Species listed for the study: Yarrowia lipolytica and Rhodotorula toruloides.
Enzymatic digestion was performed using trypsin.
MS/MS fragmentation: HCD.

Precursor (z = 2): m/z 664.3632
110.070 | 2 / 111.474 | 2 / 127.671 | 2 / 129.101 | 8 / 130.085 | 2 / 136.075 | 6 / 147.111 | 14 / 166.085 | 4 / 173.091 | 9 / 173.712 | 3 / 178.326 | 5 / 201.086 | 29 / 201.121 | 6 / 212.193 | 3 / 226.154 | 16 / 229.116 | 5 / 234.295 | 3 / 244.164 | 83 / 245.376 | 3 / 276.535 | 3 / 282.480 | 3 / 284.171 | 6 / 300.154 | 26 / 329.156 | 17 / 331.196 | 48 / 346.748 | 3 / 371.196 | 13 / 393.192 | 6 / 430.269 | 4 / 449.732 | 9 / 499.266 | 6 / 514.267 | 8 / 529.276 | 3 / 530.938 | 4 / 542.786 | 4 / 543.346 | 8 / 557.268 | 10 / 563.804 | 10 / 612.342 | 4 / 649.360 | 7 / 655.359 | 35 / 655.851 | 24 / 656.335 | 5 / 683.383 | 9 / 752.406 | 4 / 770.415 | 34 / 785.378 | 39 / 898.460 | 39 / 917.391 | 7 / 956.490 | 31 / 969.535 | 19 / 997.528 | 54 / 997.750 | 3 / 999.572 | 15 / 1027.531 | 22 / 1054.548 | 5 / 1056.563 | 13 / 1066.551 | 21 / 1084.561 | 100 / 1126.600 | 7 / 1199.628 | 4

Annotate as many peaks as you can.
m/z 147.11: y(1)+
m/z 244.16: y(2)+
m/z 331.20: y(3)+
m/z 430.27: y(4)+
m/z 543.35: y(5)+
m/z 999.57: y(9)+
m/z 329.16: b(3)+
m/z 557.27: b(5)+
m/z 656.34: b(6)+
m/z 785.38: b(7)+
m/z 393.19: b(7)++
m/z 898.46: b(8)+
m/z 449.73: b(8)++
m/z 997.53: b(9)+
m/z 499.27: b(9)++
m/z 1084.56: b(10)+
m/z 542.79: b(10)++
m/z 129.10: y(1)-H2O+
m/z 130.09: y(1)-NH3+
m/z 226.15: y(2)-H2O+
m/z 1066.55: b(10)-H2O+
m/z 529.28: a(5)+
m/z 969.54: a(9)+
m/z 1056.56: a(10)+
m/z 655.36: precursor-H2O++
m/z 655.85: precursor-NH3++
m/z 201.12: int VE-CO
m/z 229.12: int VE

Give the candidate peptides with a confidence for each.
RGDVEVELVSPK [99%]

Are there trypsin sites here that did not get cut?
1, located after R1.

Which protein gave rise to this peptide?
Kex protein (Rt10032_c08g3711, A0A511KJQ9, Rhodotorula toruloides), residues 632 to 643; it is shared, with other genes numbering 2.

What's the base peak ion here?
mz=1084.561; ion=b(10)+; description=the first 10 residues (RGDVEVELVS), charge 1+

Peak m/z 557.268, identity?
Assignment for m/z 557.268: b(5)+, i.e. the first 5 residues (RGDVE), charge 1+.